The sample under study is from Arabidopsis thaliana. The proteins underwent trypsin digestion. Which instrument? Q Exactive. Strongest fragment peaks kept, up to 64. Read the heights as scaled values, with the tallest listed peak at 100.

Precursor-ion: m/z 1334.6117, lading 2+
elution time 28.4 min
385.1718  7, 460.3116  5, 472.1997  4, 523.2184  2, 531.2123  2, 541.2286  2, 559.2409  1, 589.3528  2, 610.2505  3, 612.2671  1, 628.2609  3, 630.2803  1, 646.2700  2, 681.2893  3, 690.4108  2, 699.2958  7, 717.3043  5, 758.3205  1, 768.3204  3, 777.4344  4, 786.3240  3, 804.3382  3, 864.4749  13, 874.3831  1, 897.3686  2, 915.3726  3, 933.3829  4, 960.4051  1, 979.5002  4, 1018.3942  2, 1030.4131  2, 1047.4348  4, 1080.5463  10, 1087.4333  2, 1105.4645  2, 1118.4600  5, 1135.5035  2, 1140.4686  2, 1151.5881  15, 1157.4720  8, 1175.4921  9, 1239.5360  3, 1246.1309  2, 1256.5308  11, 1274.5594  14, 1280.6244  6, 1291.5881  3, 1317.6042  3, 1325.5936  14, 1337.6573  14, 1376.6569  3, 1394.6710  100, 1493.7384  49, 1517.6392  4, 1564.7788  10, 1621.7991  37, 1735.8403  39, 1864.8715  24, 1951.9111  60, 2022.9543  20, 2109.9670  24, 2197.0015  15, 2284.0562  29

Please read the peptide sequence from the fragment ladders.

Neutral precursor mass: 2667.209 Da, from m/z 1334.6117 at charge 2+.

Stepping through the y ions from the C-terminus, beginning from water plus a proton (19.018):
y ion 460.3116: +441.2938 = a gap, not read here
y ion 589.3528: +129.0412 = E
y ion 690.4108: +101.0580 = T
y ion 777.4344: +87.0236 = S
y ion 864.4749: +87.0405 = S
y ion 979.5002: +115.0253 = D
y ion 1080.5463: +101.0461 = T
y ion 1151.5881: +71.0418 = A
y ion 1280.6244: +129.0363 = E
y ion 1337.6573: +57.0329 = G
y ion 1394.6710: +57.0137 = G
y ion 1493.7384: +99.0674 = V
y ion 1564.7788: +71.0404 = A
y ion 1621.7991: +57.0203 = G
y ion 1735.8403: +114.0412 = N
y ion 1864.8715: +129.0312 = E
y ion 1951.9111: +87.0396 = S
y ion 2022.9543: +71.0432 = A
y ion 2109.9670: +87.0127 = S
y ion 2197.0015: +87.0345 = S
Remaining mass between the last y ion and MH+: 471.21 = a gap, not read here

For the b series, read from the N-terminus and start from a proton (1.007):
b ion 385.1718: +384.1645 = a gap, not read here
b ion 472.1997: +87.0279 = S
b ion 559.2409: +87.0412 = S
b ion 646.2700: +87.0291 = S
b ion 717.3043: +71.0343 = A
b ion 804.3382: +87.0339 = S
b ion 933.3829: +129.0447 = E
b ion 1047.4348: +114.0519 = N
b ion 1175.4921: +128.0573 = a gap (could be Q, or A + G, in either order)
b ion 1274.5594: +99.0673 = V
b ion 1517.6392: +243.0798 = a gap (could be D + Q, or E + N, in either order)

Sequence with mass gaps: [gap 384.1645]SSSASENGAVGGEATDSSTE[gap 441.2938].

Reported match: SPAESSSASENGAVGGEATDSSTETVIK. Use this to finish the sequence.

384.1645 = SPAE (calculated 384.164)
441.2938 = TVIK (calculated 441.295)
Total: 2667.200 Da calculated, 2667.209 Da from the precursor.

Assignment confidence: 99%
Assigned peaks:
1394.6710  y14
1951.9111  y20
1493.7384  y15
1735.8403  y18
1621.7991  y17
2284.0562  y24
1864.8715  y19
2109.9670  y22
2022.9543  y21
1151.5881  y11
2197.0015  y23
1325.5936  precursor-H2O(2+)
1337.6573  y13
1274.5594  b14
864.4749  y8
1256.5308  b14-H2O
1564.7788  y16
1080.5463  y10
1175.4921  b13
1157.4720  b13-H2O
385.1718  b4
699.2958  b8-H2O
1280.6244  y12
460.3116  y4
717.3043  b8
472.1997  b5
777.4344  y7
1517.6392  b17
979.5002  y9
1047.4348  b11
933.3829  b10
628.2609  b7-H2O
915.3726  b10-H2O
804.3382  b9
1376.6569  y14-H2O
786.3240  b9-H2O
1087.4333  b12-NH3
589.3528  y5
541.2286  b6-H2O
646.2700  b7
690.4108  y6
1030.4131  b11-NH3
559.2409  b6